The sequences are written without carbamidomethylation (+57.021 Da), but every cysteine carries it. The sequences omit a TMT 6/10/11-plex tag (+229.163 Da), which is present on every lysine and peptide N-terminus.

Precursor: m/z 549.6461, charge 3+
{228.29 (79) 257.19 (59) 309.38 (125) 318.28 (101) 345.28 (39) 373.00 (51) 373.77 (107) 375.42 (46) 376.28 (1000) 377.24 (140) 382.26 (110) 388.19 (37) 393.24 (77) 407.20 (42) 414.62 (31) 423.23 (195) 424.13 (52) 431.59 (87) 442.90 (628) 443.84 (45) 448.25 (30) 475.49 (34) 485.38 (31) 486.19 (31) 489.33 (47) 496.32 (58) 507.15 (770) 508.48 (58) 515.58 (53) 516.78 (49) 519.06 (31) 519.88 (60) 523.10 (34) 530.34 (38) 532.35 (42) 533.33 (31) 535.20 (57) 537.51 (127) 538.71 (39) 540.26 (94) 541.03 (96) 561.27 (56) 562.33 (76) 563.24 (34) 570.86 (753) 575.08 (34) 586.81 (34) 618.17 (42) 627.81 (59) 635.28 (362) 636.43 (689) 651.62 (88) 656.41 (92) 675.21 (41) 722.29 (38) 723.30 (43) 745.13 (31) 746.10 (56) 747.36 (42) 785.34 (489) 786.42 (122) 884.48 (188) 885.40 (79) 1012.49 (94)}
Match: PDTIEVQQMK (high, 99%)
Modifications: only the fixed ones
Molecular formula: C66[13C]8H125N15[15N]2O22S
Observed mass: 1645.916 Da
Peak labels: 376.28 y1, 635.28 y3, 318.28 y3++, 382.26 y4++, 431.59 y5++, 496.32 y6++, 656.41 b4, 785.34 b5, 393.24 b5++, 884.48 b6, 442.90 b6++, 1012.49 b7, 570.86 b8++, 636.43 b9++, 423.23 y5-NH3++ or y5-H2O++, 507.15 y2 or b7++, 377.24 y1 isotope, 786.42 b5 isotope, 885.40 b6 isotope

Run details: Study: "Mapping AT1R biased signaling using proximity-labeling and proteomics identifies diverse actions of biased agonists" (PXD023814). This one is from Homo sapiens. Recorded for this sample: material: cells (streptavidin-enriched proximity-labeled proteins); genotype: doxycycline-inducible AT1R-APEX overexpression; extract: biotin-streptavidin enrichment; method: TMT multiplexed labeling, Orbitrap. Proteolytic enzyme: trypsin. Fragmentation was done with CID. Fragments were measured at unit resolution, so match them within 0.5 m/z.